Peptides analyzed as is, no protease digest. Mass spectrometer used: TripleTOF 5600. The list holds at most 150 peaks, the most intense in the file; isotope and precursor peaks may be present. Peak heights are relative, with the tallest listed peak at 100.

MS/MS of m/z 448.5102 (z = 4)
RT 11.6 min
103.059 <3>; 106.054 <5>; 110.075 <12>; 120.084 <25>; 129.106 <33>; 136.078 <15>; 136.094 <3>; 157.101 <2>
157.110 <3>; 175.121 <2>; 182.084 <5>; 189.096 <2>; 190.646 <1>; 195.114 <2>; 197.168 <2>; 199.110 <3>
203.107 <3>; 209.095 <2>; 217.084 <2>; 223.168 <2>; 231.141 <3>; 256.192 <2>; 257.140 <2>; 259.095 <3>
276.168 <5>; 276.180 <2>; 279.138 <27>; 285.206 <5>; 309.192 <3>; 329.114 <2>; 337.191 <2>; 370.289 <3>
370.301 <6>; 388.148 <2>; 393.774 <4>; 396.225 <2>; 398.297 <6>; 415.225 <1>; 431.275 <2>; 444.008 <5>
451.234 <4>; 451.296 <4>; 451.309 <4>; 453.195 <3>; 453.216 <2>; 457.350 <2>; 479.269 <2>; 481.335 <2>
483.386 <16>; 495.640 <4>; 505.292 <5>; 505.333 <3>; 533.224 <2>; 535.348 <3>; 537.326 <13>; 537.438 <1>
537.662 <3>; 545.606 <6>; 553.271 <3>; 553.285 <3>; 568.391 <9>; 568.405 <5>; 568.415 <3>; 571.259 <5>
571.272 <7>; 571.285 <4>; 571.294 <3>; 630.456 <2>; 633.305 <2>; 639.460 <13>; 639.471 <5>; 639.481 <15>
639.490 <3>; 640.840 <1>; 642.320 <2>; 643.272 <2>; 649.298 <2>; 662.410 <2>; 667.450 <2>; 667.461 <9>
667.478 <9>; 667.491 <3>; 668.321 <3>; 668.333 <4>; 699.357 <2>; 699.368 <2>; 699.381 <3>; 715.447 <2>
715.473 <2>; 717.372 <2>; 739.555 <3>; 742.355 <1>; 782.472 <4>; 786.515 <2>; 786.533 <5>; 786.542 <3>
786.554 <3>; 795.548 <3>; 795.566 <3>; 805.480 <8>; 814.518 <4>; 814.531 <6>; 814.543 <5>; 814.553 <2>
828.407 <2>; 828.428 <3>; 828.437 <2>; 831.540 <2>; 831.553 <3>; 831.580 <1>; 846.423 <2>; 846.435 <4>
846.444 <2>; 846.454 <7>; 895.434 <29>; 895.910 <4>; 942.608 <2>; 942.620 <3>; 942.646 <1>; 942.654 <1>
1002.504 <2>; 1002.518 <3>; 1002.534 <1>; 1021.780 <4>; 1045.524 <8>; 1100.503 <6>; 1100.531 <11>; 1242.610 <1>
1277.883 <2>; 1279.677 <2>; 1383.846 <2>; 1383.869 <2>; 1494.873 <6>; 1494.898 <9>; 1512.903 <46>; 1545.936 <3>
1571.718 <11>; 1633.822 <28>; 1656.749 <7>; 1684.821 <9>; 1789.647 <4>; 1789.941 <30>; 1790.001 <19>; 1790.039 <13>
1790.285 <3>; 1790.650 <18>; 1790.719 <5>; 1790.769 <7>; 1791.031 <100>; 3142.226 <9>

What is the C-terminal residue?
Y (tyrosine).

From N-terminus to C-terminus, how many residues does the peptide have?
Length: 15 residues.

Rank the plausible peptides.
RKIIGVFKPKSEEPY
Chance of being right: 99%

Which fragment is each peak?
- imm. F, 120.084
- imm. Y, 136.078
- y1, 182.084
- b3-H2O^2+, 190.646
- b6^3+, 223.168
- b4^2+, 256.192
- b5-NH3^2+, 276.180
- y2, 279.138
- b2, 285.206
- a3, 370.289
- b3, 398.297
- parent-H2O^4+, 444.008
- b14^3+, 537.326
- b14^3+ isotope, 537.662
- b5, 568.391
- internal PKSEE, 571.272
- a6, 639.471
- y11^2+, 640.840
- b6, 667.461
- internal PKSEEP, 668.333
- a7, 786.542
- b14^2+, 805.480
- b7, 814.531
- b8, 942.620
- b12, 1383.846
- b13-H2O, 1494.873
- b13, 1512.903
- parent, 1791.031

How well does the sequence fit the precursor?
Calculation gives m/z 448.5095, hence an error of +1.5 ppm.

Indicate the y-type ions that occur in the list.
y1, y2 and y11.

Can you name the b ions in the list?
b2, b3, b4, b5, b6, b7, b8, b12, b13 and b14.

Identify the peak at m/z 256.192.
Ion: b4^2+. m/z: 256.192. Corresponds to the first 4 residues (RKII), charge 2+.